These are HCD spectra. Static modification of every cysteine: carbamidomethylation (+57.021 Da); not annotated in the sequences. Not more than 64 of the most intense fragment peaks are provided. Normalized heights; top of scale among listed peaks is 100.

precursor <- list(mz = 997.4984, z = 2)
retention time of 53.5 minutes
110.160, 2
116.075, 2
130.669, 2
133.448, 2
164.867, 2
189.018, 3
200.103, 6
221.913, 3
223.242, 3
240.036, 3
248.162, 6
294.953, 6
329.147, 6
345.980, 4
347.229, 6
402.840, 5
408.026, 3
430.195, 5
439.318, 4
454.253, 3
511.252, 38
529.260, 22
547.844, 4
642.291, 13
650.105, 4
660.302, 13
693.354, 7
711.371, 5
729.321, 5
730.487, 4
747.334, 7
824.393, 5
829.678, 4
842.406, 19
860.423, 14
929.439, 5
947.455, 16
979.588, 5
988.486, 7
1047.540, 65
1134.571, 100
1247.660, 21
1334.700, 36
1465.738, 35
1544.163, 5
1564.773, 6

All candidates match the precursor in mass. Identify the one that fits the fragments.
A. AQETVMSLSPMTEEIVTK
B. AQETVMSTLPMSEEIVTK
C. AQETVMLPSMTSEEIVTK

AQETVMSLSPMTEEIVTK, option A. Matched b and y ion counts: 16 for A, 12 for B and 10 for C.

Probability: 99%
Fragment ions: 248.162 [y2] | 347.229 [y3] | 1047.540 [y9] | 1134.571 [y10] | 1247.660 [y11] | 1334.700 [y12] | 1465.738 [y13] | 1564.773 [y14] | 200.103 [b2] | 329.147 [b3] | 430.195 [b4] | 529.260 [b5] | 660.302 [b6] | 747.334 [b7] | 860.423 [b8] | 947.455 [b9] | 511.252 [b5-H2O] | 642.291 [b6-H2O] | 729.321 [b7-H2O] | 842.406 [b8-H2O] | 929.439 [b9-H2O] | 988.486 [parent-H2O++]